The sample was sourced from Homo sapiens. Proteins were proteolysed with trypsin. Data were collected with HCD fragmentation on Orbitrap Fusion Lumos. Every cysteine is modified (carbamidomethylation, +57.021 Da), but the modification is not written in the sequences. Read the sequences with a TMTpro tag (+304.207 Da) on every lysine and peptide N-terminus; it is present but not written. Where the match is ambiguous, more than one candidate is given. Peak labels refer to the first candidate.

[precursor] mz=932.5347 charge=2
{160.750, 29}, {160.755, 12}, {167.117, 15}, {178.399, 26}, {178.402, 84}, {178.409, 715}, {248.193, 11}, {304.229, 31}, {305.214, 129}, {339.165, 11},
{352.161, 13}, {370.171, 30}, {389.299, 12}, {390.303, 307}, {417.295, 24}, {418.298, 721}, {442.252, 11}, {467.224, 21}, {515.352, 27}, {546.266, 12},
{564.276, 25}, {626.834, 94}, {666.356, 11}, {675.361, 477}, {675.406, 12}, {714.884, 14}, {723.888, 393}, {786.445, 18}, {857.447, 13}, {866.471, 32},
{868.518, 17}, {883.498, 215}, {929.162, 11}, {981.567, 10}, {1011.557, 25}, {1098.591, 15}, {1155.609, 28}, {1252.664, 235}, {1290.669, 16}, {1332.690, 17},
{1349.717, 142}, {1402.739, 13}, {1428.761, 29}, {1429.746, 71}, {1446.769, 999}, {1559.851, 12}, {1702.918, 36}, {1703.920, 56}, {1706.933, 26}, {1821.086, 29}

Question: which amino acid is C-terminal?
Arginine [R].

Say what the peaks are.
305.214 (tag ion) | 339.165 (internal PPGS) | 370.171 (internal PGSQ) | 390.303 (a1) | 418.298 (b1) | 442.252 (y8++) | 467.224 (internal PPGSQ) | 515.352 (b2) | 564.276 (internal PPPGSQ) | 626.834 (y12++) | 666.356 (y13-H2O++) | 675.361 (y13++) | 714.884 (y14-H2O++) | 723.888 (y14++) | 786.445 (y7) | 866.471 (y8-NH3) | 883.498 (y8) | 981.567 (b7) | 1011.557 (y9) | 1098.591 (y10) | 1155.609 (y11) | 1252.664 (y12) | 1332.690 (y13-NH3) | 1349.717 (y13) | 1428.761 (y14-H2O) | 1429.746 (y14-NH3) | 1446.769 (y14)

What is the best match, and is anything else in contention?
IPPPGSQPPVLNTSR, probability 99%

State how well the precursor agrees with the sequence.
The theoretical value, m/z 932.5342, yields a relative error of +0.5 ppm.

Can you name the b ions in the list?
b1, b2 and b7.

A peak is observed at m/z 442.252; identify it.
The identity of the m/z 442.252 peak is y8++: the last 8 residues (PPVLNTSR), charge 2+.

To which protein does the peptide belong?
Protein PRRC2B (PRRC2B, Q5JSZ5), residues 2112 to 2126.